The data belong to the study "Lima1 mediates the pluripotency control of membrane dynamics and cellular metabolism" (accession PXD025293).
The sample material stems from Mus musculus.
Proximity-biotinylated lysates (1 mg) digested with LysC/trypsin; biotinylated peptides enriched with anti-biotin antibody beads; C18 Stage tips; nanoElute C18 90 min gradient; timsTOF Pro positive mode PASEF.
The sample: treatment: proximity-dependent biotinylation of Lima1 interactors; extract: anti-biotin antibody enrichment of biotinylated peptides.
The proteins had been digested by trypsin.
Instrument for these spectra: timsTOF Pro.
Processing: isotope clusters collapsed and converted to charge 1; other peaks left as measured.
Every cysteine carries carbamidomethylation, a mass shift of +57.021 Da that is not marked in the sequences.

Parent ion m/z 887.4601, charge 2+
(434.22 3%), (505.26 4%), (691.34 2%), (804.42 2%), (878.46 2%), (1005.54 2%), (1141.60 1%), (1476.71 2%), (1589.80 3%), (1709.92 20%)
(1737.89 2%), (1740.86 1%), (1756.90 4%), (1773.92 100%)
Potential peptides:
  ALLSTM(+15.99)HTVLWAGETK 90%
Mods: oxidation on M6 | Molecular formula: C79H128N20O24S | Calculated mass: 1772.9131 Da | Precursor mass error: -4.2 ppm | Intensity explained: 81% | Backbone bonds with an ion: 7 of 15 | From protein: Auxilin (Dnajc6, Q80TZ3) | Position in protein: 860-875 | Taxon: Mus musculus
Labelled peaks: y4 434.22, y5 505.26, y6 691.34, y7 804.42, prec-H2O^2+ 878.46, y10 1141.60, y13 1476.71, y14 1589.80, prec 1773.92